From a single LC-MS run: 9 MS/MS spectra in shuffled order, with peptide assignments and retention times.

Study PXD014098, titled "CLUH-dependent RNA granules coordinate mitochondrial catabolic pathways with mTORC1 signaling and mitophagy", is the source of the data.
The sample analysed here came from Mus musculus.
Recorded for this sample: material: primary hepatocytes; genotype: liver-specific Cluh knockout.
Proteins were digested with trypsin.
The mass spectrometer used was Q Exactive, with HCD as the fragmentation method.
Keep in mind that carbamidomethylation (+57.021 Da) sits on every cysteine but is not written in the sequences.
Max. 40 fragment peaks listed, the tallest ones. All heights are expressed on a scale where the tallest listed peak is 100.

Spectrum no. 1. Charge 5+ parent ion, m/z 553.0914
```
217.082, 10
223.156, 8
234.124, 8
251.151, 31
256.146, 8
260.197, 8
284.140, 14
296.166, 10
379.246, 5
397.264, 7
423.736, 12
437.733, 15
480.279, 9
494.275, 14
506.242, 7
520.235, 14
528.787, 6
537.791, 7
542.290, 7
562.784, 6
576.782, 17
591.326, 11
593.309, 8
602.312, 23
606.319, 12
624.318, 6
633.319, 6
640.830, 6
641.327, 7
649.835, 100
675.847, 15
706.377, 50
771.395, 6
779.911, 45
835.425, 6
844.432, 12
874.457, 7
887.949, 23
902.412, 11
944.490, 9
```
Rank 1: IHKPDPWLSEFLSQYRETHHIK
P(correct): 99%
Runners-up: none
Annotation:
217.082 int. SE
223.156 a2
251.151 b2
256.146 int. PW-CO
260.197 y2
284.140 int. PW
296.166 b5²⁺
379.246 b3
437.733 b7²⁺
494.275 b8²⁺
528.787 b9-H2O²⁺
537.791 b9²⁺
542.290 y8²⁺
591.326 b5
593.309 b10-H2O²⁺
602.312 b10²⁺
606.319 y9²⁺
640.830 y10-H2O²⁺
641.327 y10-NH3²⁺
649.835 y10²⁺
675.847 b11²⁺
706.377 y11²⁺
771.395 y12-NH3²⁺
779.911 y12²⁺
835.425 y13-H2O²⁺
844.432 y13²⁺
874.457 b7
887.949 y14²⁺
944.490 y15²⁺
Elution time: 129.2 minutes

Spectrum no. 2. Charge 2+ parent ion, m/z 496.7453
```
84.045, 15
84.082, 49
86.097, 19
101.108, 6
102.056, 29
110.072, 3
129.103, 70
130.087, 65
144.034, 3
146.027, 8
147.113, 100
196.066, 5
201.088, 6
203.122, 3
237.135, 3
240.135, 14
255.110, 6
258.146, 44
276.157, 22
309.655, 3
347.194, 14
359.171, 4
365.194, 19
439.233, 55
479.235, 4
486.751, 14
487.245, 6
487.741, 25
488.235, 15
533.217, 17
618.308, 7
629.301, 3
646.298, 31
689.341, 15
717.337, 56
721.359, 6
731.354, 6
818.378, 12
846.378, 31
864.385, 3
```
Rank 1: DRCTLAEK
P(correct): 99%
Runners-up: none
Annotation:
84.045 immonium E-H2O
84.082 immonium K-NH3
86.097 immonium L/I
101.108 immonium K
102.056 immonium E
129.103 y1-H2O
130.087 y1-NH3
147.113 y1
201.088 int. AE
255.110 b2-NH3
258.146 y2-H2O
276.157 y2
347.194 y3
359.171 b6²⁺
439.233 y7²⁺
487.741 parent-H2O²⁺
488.235 parent-NH3²⁺
533.217 b4
618.308 a5
646.298 b5
689.341 a6
717.337 b6
721.359 y6
846.378 b7
Elution time: 14.9 minutes

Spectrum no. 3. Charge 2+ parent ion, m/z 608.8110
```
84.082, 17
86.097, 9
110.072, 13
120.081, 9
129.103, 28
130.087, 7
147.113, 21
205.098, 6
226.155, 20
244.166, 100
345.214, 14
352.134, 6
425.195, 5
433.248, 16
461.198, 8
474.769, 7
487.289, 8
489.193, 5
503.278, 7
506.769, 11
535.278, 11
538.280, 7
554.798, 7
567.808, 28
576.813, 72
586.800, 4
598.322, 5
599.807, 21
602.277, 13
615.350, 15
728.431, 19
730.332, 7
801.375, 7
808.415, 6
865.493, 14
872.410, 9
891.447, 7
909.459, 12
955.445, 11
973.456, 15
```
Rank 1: FGM[Oxidation]HLQAATPK
P(correct): 99%
Runners-up: none
Annotation:
84.082 immonium K-NH3
86.097 immonium L/I
110.072 immonium H
120.081 immonium F
129.103 y1-H2O
130.087 y1-NH3
147.113 y1
205.098 b2
226.155 y2-H2O
244.166 y2
345.214 y3
352.134 b3
425.195 b4-CH4SO
433.248 y8²⁺
461.198 a4
474.769 y9-CH4SO²⁺
487.289 y5
489.193 b4
503.278 y10-CH4SO²⁺
506.769 y9²⁺
535.278 y10²⁺
538.280 b5-CH4SO
576.813 parent-CH4SO²⁺
598.322 y6-NH3
599.807 parent-H2O²⁺
602.277 b5
615.350 y6
728.431 y7
730.332 b6
801.375 b7
808.415 b8-CH4SO
865.493 y8
872.410 b8
909.459 b9-CH4SO
955.445 b9-H2O
973.456 b9
Elution time: 44.6 minutes

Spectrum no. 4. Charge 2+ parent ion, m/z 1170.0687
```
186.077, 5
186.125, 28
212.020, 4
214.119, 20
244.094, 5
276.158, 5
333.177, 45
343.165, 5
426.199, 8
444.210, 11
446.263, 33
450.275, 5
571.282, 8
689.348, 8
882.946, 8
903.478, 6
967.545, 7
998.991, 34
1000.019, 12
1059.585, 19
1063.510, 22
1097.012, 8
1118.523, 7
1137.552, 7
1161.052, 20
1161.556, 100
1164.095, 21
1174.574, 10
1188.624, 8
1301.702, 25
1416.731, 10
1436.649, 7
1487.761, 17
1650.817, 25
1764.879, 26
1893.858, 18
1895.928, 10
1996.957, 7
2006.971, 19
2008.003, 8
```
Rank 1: NVETMNYADIERTINELGEK
P(correct): 99%
Runners-up: none
Annotation:
186.125 a2
214.119 b2
244.094 int. NE
276.158 y2
333.177 y3
343.165 b3
426.199 b4-H2O
444.210 b4
446.263 y4
689.348 y6
882.946 y15²⁺
903.478 y8
998.991 y17²⁺
1059.585 y9
1063.510 y18²⁺
1097.012 b19²⁺
1161.052 parent-H2O²⁺
1161.556 parent-NH3²⁺
1188.624 y10
1301.702 y11
1416.731 y12
1436.649 b12
1487.761 y13
1650.817 y14
1764.879 y15
1893.858 b16
1895.928 y16
1996.957 y17
2006.971 b17
Elution time: 169.4 minutes

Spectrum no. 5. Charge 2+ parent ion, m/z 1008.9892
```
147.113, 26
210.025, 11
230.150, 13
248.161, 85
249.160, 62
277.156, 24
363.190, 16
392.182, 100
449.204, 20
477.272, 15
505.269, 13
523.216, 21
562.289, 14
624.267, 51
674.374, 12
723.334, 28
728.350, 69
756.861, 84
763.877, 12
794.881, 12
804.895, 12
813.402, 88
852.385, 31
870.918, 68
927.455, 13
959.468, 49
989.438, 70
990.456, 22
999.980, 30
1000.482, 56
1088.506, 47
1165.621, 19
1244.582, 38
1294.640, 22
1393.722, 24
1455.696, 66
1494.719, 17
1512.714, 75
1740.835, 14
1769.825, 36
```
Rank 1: YIDLGPNGVVHEVTCDTK
P(correct): 99%
Runners-up: none
Annotation:
147.113 y1
230.150 y2-H2O
248.161 y2
249.160 a2
277.156 b2
363.190 y3
392.182 b3
477.272 a4
505.269 b4
523.216 y4
562.289 b5
624.267 y5
723.334 y6
728.350 y13²⁺
756.861 y14²⁺
804.895 y15-NH3²⁺
813.402 y15²⁺
852.385 y7
870.918 y16²⁺
927.455 y17²⁺
989.438 y8
999.980 parent-H2O²⁺
1000.482 parent-NH3²⁺
1088.506 y9
1294.640 b12
1393.722 b13
1455.696 y13
1494.719 y14-H2O
1512.714 y14
1740.835 y16
1769.825 b16
Elution time: 122.1 minutes

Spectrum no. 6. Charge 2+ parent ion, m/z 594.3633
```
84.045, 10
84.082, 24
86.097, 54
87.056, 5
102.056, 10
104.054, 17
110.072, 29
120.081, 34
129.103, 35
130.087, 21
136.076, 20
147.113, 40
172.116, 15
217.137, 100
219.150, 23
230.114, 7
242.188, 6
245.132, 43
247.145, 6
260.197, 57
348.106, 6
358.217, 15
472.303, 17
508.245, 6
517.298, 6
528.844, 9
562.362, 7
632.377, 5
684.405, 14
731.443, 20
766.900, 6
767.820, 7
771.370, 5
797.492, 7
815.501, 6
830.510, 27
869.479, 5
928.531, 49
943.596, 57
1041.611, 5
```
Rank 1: MILVVRTDLK
P(correct): 99%
Runners-up: none
Annotation:
84.082 immonium K-NH3
86.097 immonium L/I
104.054 immonium M
129.103 y1-H2O
130.087 y1-NH3
147.113 y1
217.137 a2
242.188 y2-H2O
245.132 b2
260.197 y2
358.217 b3
472.303 y8²⁺
528.844 y9²⁺
632.377 y5
731.443 y6
830.510 y7
928.531 b8
943.596 y8
1041.611 b9
Elution time: 107.9 minutes

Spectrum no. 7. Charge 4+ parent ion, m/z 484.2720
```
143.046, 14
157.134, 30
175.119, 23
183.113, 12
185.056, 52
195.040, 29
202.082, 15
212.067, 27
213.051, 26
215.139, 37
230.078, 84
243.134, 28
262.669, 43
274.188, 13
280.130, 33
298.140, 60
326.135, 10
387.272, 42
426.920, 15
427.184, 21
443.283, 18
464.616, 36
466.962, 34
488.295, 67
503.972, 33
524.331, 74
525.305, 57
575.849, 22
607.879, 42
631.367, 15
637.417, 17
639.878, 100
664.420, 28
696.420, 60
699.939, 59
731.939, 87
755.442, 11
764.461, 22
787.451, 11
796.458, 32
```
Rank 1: DNLEALQRPM[Oxidation]LLHLVR
P(correct): 99%
Runners-up: none
Annotation:
175.119 y1
202.082 a2
212.067 b2-H2O
213.051 b2-NH3
215.139 int. LE-CO
230.078 b2
243.134 int. LE
262.669 y4²⁺
274.188 y2
326.135 b3-NH3
387.272 y3
426.920 y10³⁺
464.616 y11³⁺
488.295 y12³⁺
524.331 y4
575.849 y9²⁺
607.879 y10-CH4SO²⁺
631.367 y10-NH3²⁺
637.417 y5
639.878 y10²⁺
664.420 y11-CH4SO²⁺
696.420 y11²⁺
699.939 y12-CH4SO²⁺
731.939 y12²⁺
764.461 y13-CH4SO²⁺
787.451 y13-H2O²⁺
796.458 y13²⁺
Elution time: 135.1 minutes

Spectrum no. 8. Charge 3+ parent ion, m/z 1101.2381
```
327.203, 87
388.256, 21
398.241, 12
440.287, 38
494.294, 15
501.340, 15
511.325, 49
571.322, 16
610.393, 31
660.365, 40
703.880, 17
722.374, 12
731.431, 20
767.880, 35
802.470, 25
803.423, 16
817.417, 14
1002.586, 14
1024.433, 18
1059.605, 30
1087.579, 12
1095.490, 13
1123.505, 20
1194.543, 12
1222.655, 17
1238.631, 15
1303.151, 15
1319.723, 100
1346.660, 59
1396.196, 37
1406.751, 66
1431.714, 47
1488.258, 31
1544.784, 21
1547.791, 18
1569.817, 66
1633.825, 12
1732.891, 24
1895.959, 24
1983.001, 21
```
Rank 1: NVLLAVSENFMCRVVYSPYGSLATEILQK
P(correct): 99%
Runners-up: none
Annotation:
327.203 b3
388.256 y3
440.287 b4
494.294 b5-NH3
501.340 y4
511.325 b5
610.393 b6
660.365 y12²⁺
703.880 y13²⁺
731.431 y6
767.880 b13²⁺
802.470 y7
817.417 b14²⁺
1002.586 y9
1059.605 y10
1087.579 b10
1238.631 y21²⁺
1303.151 y22²⁺
1319.723 y12
1346.660 y23²⁺
1396.196 y24²⁺
1406.751 y13
1431.714 y25²⁺
1488.258 y26²⁺
1569.817 y14
1633.825 b14
1732.891 b15
1895.959 b16
1983.001 b17
Elution time: 226.4 minutes

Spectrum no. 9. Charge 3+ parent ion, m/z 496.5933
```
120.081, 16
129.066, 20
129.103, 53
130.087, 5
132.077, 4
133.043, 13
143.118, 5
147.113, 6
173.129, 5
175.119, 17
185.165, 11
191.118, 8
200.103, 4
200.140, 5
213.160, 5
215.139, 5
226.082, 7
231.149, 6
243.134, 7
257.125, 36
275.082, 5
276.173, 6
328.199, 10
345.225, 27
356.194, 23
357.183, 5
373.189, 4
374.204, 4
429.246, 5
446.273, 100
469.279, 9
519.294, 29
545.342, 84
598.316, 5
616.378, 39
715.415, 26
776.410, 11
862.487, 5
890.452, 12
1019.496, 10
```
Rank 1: GAQVIENCAVTGIR
P(correct): 99%
Runners-up: none
Annotation:
129.066 b2
133.043 immonium C(cam)
175.119 y1
185.165 int. VI-CO
200.103 int. AQ
213.160 int. VI
215.139 int. IE-CO
243.134 int. IE
257.125 b3
275.082 int. NC
328.199 y3-NH3
345.225 y3
356.194 b4
429.246 y4-NH3
446.273 y4
469.279 b5
545.342 y5
598.316 b6
616.378 y6
776.410 y7
890.452 y8
1019.496 y9
Elution time: 89.2 minutes